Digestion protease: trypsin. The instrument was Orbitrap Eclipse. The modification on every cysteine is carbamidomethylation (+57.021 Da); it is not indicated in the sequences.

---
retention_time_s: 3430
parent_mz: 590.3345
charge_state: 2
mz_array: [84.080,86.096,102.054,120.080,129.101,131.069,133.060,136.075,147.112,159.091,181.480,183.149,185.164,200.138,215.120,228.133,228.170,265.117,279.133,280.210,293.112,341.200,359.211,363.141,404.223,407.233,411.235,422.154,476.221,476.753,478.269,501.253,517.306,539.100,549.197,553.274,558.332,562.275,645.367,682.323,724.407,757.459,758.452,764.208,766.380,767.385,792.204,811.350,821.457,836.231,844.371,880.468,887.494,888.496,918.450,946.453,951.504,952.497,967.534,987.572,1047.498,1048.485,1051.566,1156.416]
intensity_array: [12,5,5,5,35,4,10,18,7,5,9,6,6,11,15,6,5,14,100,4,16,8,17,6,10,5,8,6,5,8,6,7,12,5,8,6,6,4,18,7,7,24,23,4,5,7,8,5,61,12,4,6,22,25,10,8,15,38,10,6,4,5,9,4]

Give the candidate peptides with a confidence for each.
KVMPFVAM[Oxidation]IK (0.99)

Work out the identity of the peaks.
147.11  y1 +K
407.23  y3 +M[Oxidation]I
478.27  y4 +A
724.41  y6 +FV
821.46  y7 +P
411.24  y7(2+)
952.50  y8 +M
476.75  y8(2+)
1051.57  y9 +V
228.17  b2 +KV
359.21  b3 +M
129.10  y1-H2O
757.46  y7-CH4SO
888.50  y8-CH4SO
987.57  y9-CH4SO
341.20  b3-H2O
558.33  p-CH4SO(2+)
84.08  immonium K-NH3
86.10  immonium L/I
120.08  immonium F

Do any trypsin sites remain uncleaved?
Missed cleavages: 1; C-terminal to K1.